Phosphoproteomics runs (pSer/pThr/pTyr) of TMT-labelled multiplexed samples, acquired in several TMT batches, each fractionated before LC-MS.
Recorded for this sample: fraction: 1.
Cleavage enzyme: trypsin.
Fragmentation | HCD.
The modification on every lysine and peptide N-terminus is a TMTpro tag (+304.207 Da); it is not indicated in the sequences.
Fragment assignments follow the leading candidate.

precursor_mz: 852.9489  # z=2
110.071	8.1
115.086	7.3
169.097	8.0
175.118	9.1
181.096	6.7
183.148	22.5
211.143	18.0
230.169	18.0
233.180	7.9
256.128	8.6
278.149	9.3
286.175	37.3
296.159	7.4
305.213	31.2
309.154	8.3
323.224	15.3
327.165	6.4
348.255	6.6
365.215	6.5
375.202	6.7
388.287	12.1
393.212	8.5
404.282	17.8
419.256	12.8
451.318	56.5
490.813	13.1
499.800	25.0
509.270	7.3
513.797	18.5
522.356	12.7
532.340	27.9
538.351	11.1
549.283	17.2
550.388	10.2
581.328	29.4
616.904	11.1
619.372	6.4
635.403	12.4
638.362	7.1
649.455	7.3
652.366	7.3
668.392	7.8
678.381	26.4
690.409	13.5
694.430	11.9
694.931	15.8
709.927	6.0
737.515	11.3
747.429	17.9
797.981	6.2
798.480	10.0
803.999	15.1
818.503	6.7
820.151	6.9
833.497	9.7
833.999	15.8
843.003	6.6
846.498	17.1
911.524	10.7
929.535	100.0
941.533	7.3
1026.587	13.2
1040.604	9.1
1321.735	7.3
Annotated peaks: 286.175 [y3 +PLG] | 581.328 [y6 +PPT] | 678.381 [y7 +P] | 404.282 [b1 +V] | 532.340 [b2 +Q] | 690.409 [b4 +GT] | 747.429 [b5 +G] | 846.498 [b6 +V] | 929.535 [b7-H3PO4] | 1026.587 [b8-H3PO4] | 1321.735 [b11-H3PO4] | 818.503 [a6] | 278.149 [PPT-H2O internal] | 296.159 [PPT internal] | 393.212 [PPPT internal] | 305.213 [whole tag]
Peptide call: VQGTGVT[Phospho]PPPTPLG
Probability correct: 99%
Calculated monoisotopic mass: 1703.8820 Da
Matched intensity: 40%
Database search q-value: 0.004
Stretches of unproven order: G3-T4, P9-T11, P12-G14